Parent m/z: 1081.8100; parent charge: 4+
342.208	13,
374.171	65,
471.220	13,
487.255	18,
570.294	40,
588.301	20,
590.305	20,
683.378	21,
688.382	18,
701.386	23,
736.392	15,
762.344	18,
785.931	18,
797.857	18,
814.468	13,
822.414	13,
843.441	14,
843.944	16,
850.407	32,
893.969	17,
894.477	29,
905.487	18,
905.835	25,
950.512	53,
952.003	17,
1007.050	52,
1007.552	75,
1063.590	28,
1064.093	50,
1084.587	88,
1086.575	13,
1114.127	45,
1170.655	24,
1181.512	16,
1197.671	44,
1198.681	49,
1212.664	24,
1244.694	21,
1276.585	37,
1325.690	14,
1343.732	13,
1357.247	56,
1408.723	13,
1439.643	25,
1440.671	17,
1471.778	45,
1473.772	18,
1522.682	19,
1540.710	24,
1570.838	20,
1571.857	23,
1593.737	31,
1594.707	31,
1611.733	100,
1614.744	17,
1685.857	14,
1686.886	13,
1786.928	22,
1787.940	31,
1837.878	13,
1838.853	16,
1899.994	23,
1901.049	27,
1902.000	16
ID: NNLELEHPDVDYTAPEFLTLIITDVGAMKPEAVGEELIK
Estimated confidence: near certain, 99%
Competing matches: -
Mods: none
Elemental formula: C194H307N45O64S
Calculated mass: 4323.1872 Da
Intensity explained: 73%
Bond coverage: 19 of 38
Observed mass: 4323.211 Da
Matched peaks: 374.171 internal-PEF; 471.220 b4; 487.255 internal-PEFL; 588.301 internal-PEFLT; 688.382 y6; 701.386 internal-PEFLTL; 736.392 y14(2+); 762.344 b13-NH3(2+); 785.931 y15(2+); 797.857 b14-NH3(2+); 822.414 a7; 843.441 y16(2+); 843.944 y16(2+) M+1; 850.407 b7; 893.969 y17(2+); 894.477 y17(2+) M+1; 950.512 y18(2+); 1007.050 y19(2+); 1007.552 y19(2+) M+1; 1063.590 y20(2+); 1064.093 y20(2+) M+1; 1084.587 y10; 1114.127 y21(2+); 1170.655 y22(2+); 1212.664 y11; 1276.585 b11; 1325.690 y12-H2O; 1343.732 y12; 1357.247 y25(2+); 1439.643 b12; 1471.778 y14; 1522.682 b13-H2O; 1540.710 b13; 1570.838 y15; 1593.737 b14-H2O; 1594.707 b14-NH3; 1611.733 b14; 1685.857 y16; 1786.928 y17; 1787.940 y17 M+1; 1899.994 y18

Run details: Cleavage enzyme: trypsin. Fragmentation used: HCD.